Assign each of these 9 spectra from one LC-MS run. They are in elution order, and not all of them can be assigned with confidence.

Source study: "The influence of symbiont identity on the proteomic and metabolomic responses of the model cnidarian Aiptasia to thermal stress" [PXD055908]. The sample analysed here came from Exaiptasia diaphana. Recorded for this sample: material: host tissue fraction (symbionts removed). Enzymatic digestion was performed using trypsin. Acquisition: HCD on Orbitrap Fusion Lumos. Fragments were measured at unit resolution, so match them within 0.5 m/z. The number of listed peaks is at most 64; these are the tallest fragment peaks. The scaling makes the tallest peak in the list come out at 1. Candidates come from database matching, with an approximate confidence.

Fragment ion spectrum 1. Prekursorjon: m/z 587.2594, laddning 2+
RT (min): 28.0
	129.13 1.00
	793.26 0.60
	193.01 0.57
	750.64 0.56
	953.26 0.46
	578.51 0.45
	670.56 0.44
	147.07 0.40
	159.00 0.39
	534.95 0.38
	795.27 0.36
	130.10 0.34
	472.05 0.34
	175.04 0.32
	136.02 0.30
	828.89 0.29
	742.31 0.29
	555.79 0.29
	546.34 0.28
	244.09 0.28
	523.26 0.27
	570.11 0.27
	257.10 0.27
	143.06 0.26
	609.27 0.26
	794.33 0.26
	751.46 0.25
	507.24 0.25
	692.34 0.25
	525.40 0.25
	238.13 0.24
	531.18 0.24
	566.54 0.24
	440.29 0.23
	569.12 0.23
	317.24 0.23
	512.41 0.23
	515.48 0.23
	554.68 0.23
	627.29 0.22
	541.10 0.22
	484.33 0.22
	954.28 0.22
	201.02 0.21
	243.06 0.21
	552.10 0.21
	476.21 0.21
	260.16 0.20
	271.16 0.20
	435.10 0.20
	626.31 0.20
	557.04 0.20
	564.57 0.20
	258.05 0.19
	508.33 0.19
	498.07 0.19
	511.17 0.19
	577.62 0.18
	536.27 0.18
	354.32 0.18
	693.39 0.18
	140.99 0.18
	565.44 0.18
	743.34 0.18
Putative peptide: SGSM[+15.9949]DAYE[+57.0215]LK
Confidence: 55%
Competing matches: SGSM[+15.9949]D[+57.0215]AYELK, probability 15%
Peak annotations (best match):
129.13: y1-H2O
136.02: imm Y
147.07: y1
260.16: y2
472.05: y7^2
515.48: y8^2
578.51: parent-H2O^2
609.27: y4
795.27: y6

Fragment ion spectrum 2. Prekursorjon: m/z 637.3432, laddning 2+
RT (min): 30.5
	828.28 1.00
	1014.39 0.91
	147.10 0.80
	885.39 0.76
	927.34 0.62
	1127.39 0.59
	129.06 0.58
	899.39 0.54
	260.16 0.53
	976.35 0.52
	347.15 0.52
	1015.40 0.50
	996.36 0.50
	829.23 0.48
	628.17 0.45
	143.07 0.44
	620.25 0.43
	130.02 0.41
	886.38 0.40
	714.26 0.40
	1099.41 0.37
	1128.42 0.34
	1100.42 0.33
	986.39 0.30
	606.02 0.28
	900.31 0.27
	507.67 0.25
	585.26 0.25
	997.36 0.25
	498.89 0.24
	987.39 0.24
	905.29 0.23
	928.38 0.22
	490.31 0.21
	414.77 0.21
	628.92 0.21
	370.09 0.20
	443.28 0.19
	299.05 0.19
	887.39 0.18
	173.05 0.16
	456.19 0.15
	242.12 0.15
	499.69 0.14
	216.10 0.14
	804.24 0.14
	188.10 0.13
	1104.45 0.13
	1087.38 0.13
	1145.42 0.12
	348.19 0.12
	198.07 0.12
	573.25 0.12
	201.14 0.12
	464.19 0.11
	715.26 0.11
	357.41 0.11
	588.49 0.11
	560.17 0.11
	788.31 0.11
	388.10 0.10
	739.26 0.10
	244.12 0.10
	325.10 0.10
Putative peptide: RLE[+57.0215]EENVSLK
Confidence: 60%
Competing matches: [+57.0215]-RLEEENVSLK, probability 10%
Peak annotations (best match):
129.06: a1
147.10: y1
242.12: a2 or y2-H2O
260.16: y2
347.15: y3
414.77: b6^2
456.19: b3
464.19: b7^2
507.67: b8^2
560.17: y5
585.26: b4
628.17: parent-H2O^2
714.26: b5
715.26: b5 13C
828.28: b6
829.23: b6 13C
927.34: b7
928.38: b7 13C
996.36: b8-H2O
1014.39: b8
1015.40: b8 13C
1127.39: b9
1128.42: b9 13C

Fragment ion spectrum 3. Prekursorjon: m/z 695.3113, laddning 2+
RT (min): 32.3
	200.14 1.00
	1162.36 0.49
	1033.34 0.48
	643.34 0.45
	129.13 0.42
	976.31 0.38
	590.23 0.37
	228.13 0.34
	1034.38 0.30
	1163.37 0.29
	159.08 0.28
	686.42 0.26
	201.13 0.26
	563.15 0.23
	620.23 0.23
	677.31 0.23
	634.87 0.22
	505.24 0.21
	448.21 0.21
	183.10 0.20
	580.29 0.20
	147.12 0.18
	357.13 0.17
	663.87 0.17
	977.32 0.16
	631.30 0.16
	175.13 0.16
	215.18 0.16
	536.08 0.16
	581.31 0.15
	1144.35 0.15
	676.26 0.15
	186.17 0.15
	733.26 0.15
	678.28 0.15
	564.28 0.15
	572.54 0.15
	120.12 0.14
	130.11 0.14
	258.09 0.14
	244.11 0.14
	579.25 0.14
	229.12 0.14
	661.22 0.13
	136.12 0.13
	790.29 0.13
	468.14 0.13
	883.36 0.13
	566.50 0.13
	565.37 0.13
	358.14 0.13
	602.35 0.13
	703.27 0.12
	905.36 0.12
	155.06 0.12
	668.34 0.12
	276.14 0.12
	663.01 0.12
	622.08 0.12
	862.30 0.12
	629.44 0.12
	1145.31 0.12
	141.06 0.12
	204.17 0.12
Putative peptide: NLEGNELDGD[+57.0215]EK
Confidence: 50%
Competing matches: NLEGNELD[+57.0215]GDEK, probability 15%; NLEGNE[+57.0215]LDGDEK, probability 10%
Peak annotations (best match):
129.13: y1-H2O
147.12: y1
200.14: a2
228.13: b2
258.09: y2-H2O
276.14: y2
357.13: b3
448.21: y3
505.24: y4
620.23: y5
686.42: parent-H2O^2
733.26: y6
862.30: y7
976.31: y8
977.32: y8 13C
1033.34: y9
1034.38: y9 13C
1162.36: y10
1163.37: y10 13C

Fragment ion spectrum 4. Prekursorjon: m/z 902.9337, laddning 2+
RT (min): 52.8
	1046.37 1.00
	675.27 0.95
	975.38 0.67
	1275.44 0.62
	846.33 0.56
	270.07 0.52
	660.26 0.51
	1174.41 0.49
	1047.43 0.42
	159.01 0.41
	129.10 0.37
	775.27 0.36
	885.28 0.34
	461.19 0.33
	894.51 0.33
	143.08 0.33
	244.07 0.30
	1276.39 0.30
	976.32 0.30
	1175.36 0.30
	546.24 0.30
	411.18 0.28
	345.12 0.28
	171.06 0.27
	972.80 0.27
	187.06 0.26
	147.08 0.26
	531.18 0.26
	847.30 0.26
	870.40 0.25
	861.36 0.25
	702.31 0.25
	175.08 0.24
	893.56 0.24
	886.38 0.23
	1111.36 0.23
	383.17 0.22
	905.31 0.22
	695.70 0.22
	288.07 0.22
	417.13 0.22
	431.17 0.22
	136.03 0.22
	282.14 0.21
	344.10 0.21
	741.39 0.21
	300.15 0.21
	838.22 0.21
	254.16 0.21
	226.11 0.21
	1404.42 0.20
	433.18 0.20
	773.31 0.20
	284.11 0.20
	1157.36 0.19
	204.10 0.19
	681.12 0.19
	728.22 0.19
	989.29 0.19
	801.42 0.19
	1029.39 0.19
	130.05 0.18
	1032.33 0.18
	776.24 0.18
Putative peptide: unassigned

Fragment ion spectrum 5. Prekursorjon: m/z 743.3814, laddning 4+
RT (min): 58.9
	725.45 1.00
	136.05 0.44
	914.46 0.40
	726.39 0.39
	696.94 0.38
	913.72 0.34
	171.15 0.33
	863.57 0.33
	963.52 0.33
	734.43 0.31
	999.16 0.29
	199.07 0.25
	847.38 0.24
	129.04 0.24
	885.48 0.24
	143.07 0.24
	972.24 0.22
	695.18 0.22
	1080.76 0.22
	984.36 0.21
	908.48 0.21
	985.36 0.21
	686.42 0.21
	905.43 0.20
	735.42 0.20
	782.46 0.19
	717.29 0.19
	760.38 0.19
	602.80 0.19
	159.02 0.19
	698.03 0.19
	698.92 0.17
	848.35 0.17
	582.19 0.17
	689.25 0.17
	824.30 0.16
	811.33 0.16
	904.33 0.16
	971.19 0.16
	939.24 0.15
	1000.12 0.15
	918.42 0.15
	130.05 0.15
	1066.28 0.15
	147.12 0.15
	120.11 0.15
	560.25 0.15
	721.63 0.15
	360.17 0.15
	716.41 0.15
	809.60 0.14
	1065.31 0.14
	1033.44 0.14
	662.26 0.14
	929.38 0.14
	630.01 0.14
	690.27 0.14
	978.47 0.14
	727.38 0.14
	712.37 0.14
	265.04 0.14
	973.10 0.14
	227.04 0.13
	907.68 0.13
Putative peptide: VVEESPGIYAVTYIPNEEGRH[+57.0215]NVNVK
Confidence: 20%
Competing matches: VVEESPGIYAVTYIPNE[+57.0215]EGRHNVNVK, probability 10%; VVEESPGIYAVTYIPNEE[+57.0215]GRHNVNVK, probability 10%
Peak annotations (best match):
129.04: y1-H2O
136.05: imm Y
147.12: y1
171.15: a2
199.07: b2
360.17: y3
725.45: y12^2
811.33: b8
863.57: y14^2
914.46: y15^2
963.52: y16^2
999.16: y17^2
1080.76: y18^2

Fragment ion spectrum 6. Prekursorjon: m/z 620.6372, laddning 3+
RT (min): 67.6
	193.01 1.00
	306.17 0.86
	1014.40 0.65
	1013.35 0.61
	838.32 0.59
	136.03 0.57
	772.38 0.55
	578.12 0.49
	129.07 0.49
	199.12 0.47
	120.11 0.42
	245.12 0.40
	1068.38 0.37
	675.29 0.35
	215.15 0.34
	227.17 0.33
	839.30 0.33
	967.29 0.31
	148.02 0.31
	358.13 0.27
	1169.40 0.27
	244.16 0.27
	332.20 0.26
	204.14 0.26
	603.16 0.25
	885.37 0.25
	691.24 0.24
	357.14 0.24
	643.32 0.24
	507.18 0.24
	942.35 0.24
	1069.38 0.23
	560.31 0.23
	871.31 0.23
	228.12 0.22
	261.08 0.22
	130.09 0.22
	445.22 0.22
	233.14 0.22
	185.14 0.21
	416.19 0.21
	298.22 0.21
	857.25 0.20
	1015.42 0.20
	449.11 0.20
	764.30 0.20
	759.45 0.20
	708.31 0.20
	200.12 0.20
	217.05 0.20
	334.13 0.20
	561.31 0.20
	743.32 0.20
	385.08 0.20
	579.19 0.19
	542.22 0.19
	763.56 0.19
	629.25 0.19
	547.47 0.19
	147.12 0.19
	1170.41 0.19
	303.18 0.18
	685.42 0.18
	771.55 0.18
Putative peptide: [+57.0215]-YLDELTTEYDDIKGK
Confidence: 70%
Competing matches: -
Peak annotations:
129.07: y1-H2O
136.03: imm Y
147.12: y1
193.01: a1
204.14: y2
306.17: a2
332.20: y3
334.13: b2
357.14: y9^3
445.22: y4
449.11: b3
542.22: y5-H2O
547.47: y14^3
560.31: y5
578.12: b4
579.19: b4 13C
675.29: y6
691.24: b5
708.31: b11^2
764.30: y13^2 or a6
838.32: y7
839.30: y7 13C
857.25: b14^2
967.29: y8
1068.38: y9
1069.38: y9 13C
1169.40: y10
1170.41: y10 13C

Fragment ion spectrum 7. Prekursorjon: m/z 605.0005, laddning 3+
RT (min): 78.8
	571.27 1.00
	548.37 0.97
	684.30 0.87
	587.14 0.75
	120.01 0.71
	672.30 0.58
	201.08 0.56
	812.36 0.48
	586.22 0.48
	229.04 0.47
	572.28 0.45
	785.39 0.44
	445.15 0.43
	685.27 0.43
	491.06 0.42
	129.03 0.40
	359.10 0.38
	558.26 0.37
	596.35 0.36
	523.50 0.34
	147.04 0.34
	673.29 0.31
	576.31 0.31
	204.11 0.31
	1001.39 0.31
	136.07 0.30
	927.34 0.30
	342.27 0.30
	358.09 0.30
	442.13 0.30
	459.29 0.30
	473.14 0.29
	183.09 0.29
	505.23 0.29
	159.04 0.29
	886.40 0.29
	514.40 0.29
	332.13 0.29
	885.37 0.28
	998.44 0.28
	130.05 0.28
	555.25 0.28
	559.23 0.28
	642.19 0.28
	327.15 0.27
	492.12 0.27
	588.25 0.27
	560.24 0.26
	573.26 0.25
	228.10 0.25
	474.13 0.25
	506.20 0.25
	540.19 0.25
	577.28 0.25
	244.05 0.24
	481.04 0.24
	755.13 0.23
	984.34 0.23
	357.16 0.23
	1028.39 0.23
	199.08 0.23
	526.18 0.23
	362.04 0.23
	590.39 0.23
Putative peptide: [+57.0215]-RIDELQDTLNLLQGK
Confidence: 55%
Competing matches: RID[+57.0215]ELQDTLNLLQGK, probability 10%
Peak annotations (best match):
129.03: y1-H2O
147.04: y1
204.11: y2
327.15: b2
332.13: y3
442.13: b3
445.15: y4
540.19: y5-H2O
558.26: y5
571.27: b9^2 or b4
672.30: y6
673.29: y6 13C
684.30: b5
685.27: b5 13C
785.39: y7
812.36: b6
886.40: y8
927.34: b7
1001.39: y9
1028.39: b8

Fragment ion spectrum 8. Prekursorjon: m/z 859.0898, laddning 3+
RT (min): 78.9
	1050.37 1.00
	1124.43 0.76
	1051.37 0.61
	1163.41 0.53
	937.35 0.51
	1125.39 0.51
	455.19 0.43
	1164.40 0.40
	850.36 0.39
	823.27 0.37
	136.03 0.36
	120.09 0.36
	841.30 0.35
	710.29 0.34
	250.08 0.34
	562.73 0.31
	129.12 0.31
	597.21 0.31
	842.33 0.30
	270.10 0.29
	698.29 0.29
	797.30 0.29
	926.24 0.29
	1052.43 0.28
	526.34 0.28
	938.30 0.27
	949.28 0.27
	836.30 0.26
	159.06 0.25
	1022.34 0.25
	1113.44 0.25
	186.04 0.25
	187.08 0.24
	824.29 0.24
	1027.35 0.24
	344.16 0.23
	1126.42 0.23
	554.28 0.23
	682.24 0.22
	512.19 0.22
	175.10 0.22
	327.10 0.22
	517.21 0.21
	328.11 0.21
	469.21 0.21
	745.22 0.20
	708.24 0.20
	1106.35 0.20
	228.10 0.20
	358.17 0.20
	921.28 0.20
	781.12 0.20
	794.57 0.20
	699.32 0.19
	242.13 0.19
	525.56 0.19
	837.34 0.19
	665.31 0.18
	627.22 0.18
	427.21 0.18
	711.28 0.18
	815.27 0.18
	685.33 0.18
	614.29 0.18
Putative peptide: DASEH[+57.0215]IINLLNSSPTEVADTTYK
Confidence: 50%
Competing matches: DASE[+57.0215]HIINLLNSSPTEVADTTYK, probability 20%
Peak annotations (best match):
136.03: imm Y
159.06: a2
469.21: b8^2
512.19: y4
562.73: y10^2
597.21: b5
627.22: y5
682.24: a6
698.29: y6
710.29: b6
711.28: b6 13C
797.30: y7
823.27: b7
824.29: b7 13C
926.24: y8
937.35: b8
938.30: b8 13C
1027.35: y9
1050.37: b9
1051.37: b9 13C
1124.43: y10
1125.39: y10 13C
1163.41: b10
1164.40: b10 13C

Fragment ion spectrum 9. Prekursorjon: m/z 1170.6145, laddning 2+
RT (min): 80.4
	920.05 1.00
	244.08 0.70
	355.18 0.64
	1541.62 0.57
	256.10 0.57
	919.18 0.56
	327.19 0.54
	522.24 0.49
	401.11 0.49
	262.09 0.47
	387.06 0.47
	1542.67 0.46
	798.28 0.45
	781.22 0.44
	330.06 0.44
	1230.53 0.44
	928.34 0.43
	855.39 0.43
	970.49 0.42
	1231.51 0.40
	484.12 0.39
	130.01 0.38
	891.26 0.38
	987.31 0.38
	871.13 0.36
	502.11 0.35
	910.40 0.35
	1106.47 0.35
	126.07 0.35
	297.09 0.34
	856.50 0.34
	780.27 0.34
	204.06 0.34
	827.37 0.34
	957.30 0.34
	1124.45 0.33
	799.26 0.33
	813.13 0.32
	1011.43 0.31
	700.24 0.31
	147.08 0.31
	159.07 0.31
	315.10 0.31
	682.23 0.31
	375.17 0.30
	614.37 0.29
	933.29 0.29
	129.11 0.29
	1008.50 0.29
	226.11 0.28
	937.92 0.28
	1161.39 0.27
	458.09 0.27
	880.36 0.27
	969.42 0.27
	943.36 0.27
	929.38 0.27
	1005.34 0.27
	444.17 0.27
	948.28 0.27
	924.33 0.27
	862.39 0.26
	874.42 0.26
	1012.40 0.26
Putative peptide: ENAEPSAVPLTPYDQLTIGVPK picked at isotope +1
Confidence: 99%
Competing matches: -
Calculated mass: 2338.2056 Da
Peak annotations:
129.11: y1-H2O
147.08: y1
226.11: y2-H2O or b2-H2O
244.08: y2 or b2
297.09: b3-H2O
315.10: b3
444.17: b4
614.37: y6
682.23: b7-NH3
780.27: b8-H2O
781.22: b8-NH3
798.28: b8
855.39: y8
948.28: y18^2
970.49: y9
1008.50: b10
1230.53: y11
1231.51: y11 13C
1541.62: y14
1542.67: y14 13C